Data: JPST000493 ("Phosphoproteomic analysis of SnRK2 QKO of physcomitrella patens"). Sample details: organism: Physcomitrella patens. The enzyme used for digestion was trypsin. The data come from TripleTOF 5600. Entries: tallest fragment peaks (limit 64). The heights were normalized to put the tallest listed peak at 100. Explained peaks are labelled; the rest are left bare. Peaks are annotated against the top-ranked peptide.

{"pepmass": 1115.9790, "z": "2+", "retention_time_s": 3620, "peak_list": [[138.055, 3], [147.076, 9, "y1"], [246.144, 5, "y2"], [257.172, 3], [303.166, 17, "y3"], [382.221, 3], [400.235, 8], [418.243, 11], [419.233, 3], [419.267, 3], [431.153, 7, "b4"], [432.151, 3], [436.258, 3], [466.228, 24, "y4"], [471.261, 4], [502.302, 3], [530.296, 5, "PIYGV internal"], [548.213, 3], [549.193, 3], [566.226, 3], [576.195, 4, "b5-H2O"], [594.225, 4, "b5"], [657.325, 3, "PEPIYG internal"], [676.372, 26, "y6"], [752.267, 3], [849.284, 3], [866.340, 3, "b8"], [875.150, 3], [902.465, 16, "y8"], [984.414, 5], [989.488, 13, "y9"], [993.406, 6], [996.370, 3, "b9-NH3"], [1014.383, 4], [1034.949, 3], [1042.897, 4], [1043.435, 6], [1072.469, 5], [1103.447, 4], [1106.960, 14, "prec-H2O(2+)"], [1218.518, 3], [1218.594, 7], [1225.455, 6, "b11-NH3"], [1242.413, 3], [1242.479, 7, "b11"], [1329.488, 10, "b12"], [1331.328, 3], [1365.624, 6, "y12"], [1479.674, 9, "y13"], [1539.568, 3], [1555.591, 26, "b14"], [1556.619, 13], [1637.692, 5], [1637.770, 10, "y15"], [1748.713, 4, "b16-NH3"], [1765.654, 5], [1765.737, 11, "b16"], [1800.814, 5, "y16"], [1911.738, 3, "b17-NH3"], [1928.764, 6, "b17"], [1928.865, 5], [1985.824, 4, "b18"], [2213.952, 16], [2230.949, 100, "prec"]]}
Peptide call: NDNSYGTNFDNSPEPIYGVQ [near certain]
PTMs: none | Elemental formula: C96H135N25O37 | Monoisotopic mass: 2229.9451 Da | Mass error: -0.7 ppm | Explained intensity: 68% | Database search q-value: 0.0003 | Neutral mass: 2229.943 Da